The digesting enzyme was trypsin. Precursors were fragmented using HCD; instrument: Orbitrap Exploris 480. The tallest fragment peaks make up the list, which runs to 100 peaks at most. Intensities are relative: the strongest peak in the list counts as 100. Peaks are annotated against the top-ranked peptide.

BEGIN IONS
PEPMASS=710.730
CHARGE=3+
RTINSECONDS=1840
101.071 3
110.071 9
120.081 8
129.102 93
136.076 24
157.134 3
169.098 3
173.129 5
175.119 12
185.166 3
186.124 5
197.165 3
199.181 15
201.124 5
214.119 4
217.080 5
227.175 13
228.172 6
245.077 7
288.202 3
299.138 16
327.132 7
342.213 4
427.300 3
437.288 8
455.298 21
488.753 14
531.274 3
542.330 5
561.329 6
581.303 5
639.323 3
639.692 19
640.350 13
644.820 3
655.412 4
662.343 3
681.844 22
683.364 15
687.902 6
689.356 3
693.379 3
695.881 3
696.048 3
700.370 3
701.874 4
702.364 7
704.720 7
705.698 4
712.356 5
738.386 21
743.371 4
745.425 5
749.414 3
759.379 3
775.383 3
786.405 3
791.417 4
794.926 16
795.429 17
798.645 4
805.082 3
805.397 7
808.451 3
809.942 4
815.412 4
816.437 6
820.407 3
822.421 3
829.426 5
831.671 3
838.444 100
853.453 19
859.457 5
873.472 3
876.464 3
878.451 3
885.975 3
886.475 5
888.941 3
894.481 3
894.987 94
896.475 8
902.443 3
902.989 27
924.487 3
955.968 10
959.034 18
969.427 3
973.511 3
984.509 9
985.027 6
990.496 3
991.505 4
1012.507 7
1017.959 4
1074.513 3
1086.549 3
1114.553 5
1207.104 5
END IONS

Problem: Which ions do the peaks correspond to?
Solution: {"175.119": "y1 +R", "531.274": "y5", "488.753": "y9²⁺", "681.844": "y13²⁺", "738.386": "y14²⁺ +L", "794.926": "y15²⁺ +L", "838.444": "y16²⁺ +S", "894.987": "y17²⁺ +L", "959.034": "y18²⁺ +K", "639.692": "y18³⁺", "214.119": "b3 +GGV", "342.213": "b4 +K", "455.298": "b5 +L", "542.330": "b6 +S", "655.412": "b7 +L", "644.820": "y12-NH3²⁺", "885.975": "y17-H2O²⁺", "886.475": "y17-NH3²⁺", "437.288": "b5-H2O", "186.124": "a3", "427.300": "a5", "704.720": "p-H2O³⁺", "173.129": "internal-LS-CO", "199.181": "internal-LL-CO", "201.124": "internal-LS", "227.175": "internal-LL", "228.172": "internal-VK", "795.429": "y15²⁺ isotope"}

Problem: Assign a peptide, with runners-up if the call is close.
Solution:
1. GGVKLSLLGTLDRTSTPMGAR, secure